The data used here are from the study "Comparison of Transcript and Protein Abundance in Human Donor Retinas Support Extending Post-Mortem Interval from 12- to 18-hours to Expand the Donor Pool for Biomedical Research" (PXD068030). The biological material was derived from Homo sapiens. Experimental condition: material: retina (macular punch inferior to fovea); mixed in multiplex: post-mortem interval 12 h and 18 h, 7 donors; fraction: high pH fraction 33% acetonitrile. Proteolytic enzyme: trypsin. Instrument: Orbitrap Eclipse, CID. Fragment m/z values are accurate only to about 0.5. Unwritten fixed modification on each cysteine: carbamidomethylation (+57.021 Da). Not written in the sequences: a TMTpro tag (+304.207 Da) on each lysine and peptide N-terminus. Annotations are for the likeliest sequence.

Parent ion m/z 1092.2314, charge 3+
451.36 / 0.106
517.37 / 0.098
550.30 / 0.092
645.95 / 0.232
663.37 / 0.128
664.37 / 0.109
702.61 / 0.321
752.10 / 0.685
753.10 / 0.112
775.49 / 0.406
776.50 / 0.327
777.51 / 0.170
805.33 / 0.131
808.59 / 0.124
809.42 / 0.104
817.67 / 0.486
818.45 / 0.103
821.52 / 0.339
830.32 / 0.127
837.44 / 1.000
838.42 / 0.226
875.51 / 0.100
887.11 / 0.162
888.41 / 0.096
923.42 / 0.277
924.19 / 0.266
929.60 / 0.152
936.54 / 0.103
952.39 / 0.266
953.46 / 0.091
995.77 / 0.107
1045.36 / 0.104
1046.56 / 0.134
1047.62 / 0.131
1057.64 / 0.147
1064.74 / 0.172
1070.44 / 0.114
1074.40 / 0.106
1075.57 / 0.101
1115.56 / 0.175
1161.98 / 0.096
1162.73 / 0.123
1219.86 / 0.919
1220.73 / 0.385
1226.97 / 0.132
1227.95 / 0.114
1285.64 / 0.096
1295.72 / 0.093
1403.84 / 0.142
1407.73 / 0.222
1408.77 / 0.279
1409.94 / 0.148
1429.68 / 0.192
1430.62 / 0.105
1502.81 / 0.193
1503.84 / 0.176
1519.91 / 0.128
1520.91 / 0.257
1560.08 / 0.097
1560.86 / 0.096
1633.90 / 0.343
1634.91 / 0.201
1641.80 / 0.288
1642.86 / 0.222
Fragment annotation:
- 451.36: y1
- 645.95: b9++
- 702.61: b10++
- 752.10: b11++
- 808.59: b12-H2O++
- 817.67: b12++
- 821.52: y12++
- 837.44: y4
- 838.42: y4 iso1
- 887.11: y13++
- 923.42: b14++
- 936.54: y14++
- 952.39: y5
- 953.46: y5 iso1
- 995.77: b16++
- 1057.64: b6-H2O
- 1115.56: y6
- 1161.98: b19++
- 1219.86: b20++
- 1285.64: y8
- 1403.84: b10 or b23-H2O++
- 1407.73: y23++
- 1429.68: y10
- 1430.62: y10 iso1
- 1502.81: b11
- 1503.84: b11 iso1
- 1633.90: b12
- 1634.91: b12 iso1
- 1641.80: y12
- 1642.86: y12 iso1
Putative peptide: RVLECLASGIVMPDGSGIYDPCEK
Conf.: 99%
Modifications: only the fixed ones | Calculated mass: 3273.6693 Da | Bonds covered: 11 of 23 | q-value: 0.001 | From protein: Interleukin enhancer-binding factor 3 (ILF3, Q12906) | Protein positions: 274-297 | Taxon: Homo sapiens | Neutral mass: 3273.672 Da | Order taken from the database: V2-G9, P13-D14, G15-S16, G17-I18, P21-E23